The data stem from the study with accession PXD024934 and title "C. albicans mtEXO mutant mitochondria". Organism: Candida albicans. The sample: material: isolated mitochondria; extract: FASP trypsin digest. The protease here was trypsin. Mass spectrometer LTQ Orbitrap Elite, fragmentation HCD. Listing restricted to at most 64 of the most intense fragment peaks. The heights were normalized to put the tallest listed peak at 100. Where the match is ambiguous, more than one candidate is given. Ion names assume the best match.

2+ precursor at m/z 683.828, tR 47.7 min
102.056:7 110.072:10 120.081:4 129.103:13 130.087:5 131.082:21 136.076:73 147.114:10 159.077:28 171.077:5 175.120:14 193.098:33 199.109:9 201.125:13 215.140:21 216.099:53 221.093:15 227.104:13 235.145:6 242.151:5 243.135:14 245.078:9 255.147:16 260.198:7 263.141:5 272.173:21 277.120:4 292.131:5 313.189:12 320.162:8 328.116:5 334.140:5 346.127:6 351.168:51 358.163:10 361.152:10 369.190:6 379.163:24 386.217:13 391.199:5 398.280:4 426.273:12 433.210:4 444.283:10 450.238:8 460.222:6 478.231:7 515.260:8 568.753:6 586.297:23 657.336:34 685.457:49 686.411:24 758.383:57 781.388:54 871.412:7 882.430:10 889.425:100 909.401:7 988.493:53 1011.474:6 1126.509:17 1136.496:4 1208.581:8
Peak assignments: {"102.056": "immonium E", "131.082": "a2", "136.076": "immonium Y", "159.077": "b2", "175.120": "y1", "193.098": "internal GY-CO", "216.099": "b3", "221.093": "internal GY", "235.145": "internal YV-CO", "255.147": "y2-NH3", "263.141": "internal YV", "272.173": "y2", "292.131": "internal AGY", "320.162": "internal GYV", "351.168": "a4", "361.152": "b4-H2O", "369.190": "y3-NH3", "379.163": "b4", "386.217": "y3", "391.199": "internal AGYV", "450.238": "a5", "460.222": "b5-H2O", "478.231": "b5", "515.260": "y4", "586.297": "y5", "657.336": "y6", "758.383": "y7", "871.412": "y8-H2O", "889.425": "y8", "988.493": "y9", "1208.581": "y11"}
Best match: SAGYVMTAAENPR (prob. 0.99)
Calculated monoisotopic mass: 1365.6347 Da; Backbone bonds with an ion: 11 of 12; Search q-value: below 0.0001; Precursor neutral mass: 1365.641 Da; Residues whose order the peaks leave open: S1-A2
Likely co-fragmented peptide: LEDETPSSSFTR, 2+, precursor 684.82. Ions: b2 243.135, b3 358.163, y7 781.388, y9 1011.474, y10 1126.509